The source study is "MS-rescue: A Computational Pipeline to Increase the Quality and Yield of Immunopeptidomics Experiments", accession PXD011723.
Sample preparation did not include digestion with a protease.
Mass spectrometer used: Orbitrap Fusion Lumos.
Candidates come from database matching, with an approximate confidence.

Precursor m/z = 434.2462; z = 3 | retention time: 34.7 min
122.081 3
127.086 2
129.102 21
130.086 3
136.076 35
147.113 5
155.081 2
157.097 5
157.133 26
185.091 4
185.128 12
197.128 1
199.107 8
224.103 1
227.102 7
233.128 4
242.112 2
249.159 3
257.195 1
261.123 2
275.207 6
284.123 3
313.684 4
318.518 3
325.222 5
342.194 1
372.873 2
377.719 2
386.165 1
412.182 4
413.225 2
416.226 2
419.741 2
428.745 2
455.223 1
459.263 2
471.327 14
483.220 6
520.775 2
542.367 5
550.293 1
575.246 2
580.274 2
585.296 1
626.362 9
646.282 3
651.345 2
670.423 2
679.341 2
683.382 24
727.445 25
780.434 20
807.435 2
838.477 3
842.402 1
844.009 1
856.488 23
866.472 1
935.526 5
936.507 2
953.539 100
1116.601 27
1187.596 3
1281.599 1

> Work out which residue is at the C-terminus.
K, lysine.

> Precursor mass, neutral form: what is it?
The expression (m/z − 1.00728) × 3 evaluates to 1299.717 Da.

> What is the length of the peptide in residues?
It has 12 residues.

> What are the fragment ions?
129.102 [y1-H2O]; 130.086 [y1-NH3]; 136.076 [Y immonium]; 147.113 [y1]; 157.133 [a2]; 185.128 [b2]; 197.128 [internal-PV]; 199.107 [internal-PE-CO]; 227.102 [internal-PE]; 233.128 [internal-YP-CO]; 257.195 [y2-H2O]; 261.123 [internal-YP]; 275.207 [y2]; 284.123 [internal-PEG]; 318.518 [y9+++]; 325.222 [internal-PVK]; 372.873 [y10+++]; 386.165 [internal-EGQA]; 412.182 [internal-PEGQ]; 419.741 [y8-H2O++]; 428.745 [y8++]; 471.327 [y4]; 483.220 [internal-PEGQA]; 542.367 [y5]; 550.293 [y10-NH3++]; 580.274 [internal-PEGQAP]; 670.423 [y6]; 727.445 [y7]; 838.477 [y8-H2O]; 856.488 [y8]; 935.526 [y9-H2O]; 936.507 [y9-NH3]; 953.539 [y9]; 1116.601 [y10]

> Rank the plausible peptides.
* ALYPEGQAPVKK, almost certain
Likely also present: SPGPSRPGL, charge 2, m/z 434.24; its peaks: 185.091 [b2]; 242.112 [b3]; 626.362 [y6]; 683.382 [y7]; 780.434 [y8]